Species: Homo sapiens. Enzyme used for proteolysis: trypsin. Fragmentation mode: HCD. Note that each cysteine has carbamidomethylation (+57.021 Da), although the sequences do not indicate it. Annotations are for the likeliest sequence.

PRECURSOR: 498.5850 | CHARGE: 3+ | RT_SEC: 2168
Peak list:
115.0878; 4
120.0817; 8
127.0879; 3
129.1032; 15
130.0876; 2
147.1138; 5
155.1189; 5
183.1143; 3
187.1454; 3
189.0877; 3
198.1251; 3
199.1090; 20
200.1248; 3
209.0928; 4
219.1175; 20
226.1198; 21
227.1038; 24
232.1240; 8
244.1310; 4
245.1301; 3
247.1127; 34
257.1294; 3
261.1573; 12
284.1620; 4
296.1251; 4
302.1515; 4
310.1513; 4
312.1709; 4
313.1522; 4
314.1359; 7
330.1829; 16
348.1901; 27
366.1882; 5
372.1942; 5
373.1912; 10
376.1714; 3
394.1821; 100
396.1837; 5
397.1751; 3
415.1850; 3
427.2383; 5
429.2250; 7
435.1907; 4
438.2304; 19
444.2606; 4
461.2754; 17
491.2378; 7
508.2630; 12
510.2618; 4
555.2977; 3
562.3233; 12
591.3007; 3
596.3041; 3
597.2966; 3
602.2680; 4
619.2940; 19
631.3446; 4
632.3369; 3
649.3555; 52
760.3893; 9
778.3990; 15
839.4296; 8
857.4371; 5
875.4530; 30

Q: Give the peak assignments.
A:
y1 +K: 147.1138
y2 +N: 261.1573
y3 +S: 348.1901
y4 +L: 461.2754
y5 +T: 562.3233
y6 +S: 649.3555
y7 +E: 778.3990
y8 +P: 875.4530
y8^2: 438.2304
b2 +M(+15.99)V: 247.1127
b3 +F: 394.1821
b4 +P: 491.2378
b5 +Q: 619.2940
y1-18: 129.1032
y1-17: 130.0876
y2-17: 244.1310
y3-18: 330.1829
y6-18: 631.3446
y7-18: 760.3893
y8-18: 857.4371
y8-18^2: 429.2250
b2-64: 183.1143
b3-18: 376.1714
b4-64: 427.2383
b5-64: 555.2977
b5-17: 602.2680
a2: 219.1175
a3: 366.1882
a5: 591.3007
internal-ST: 189.0877
internal-PQ-28: 198.1251
internal-PE-28: 199.1090
internal-PE-18: 209.0928
internal-PQ: 226.1198
internal-PE: 227.1038
internal-FP: 245.1301
internal-PES-18: 296.1251
internal-PES: 314.1359
internal-FPQ: 373.1912
internal-PEST: 415.1850
imm. F: 120.0817

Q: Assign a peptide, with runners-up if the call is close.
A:
  M(+15.99)VFPQPESTLSNK [confident, 99%]

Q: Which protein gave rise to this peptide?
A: PHD finger protein 20-like protein 1 (PHF20L1, A8MW92), residues 250 to 262.

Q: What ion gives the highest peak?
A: At m/z 394.1821: b3, corresponding to the first 3 residues (MVF), charge 1+.

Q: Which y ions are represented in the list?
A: y1, y2, y3, y4, y5, y6, y7 and y8.

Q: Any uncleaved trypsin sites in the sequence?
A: No missed cleavages.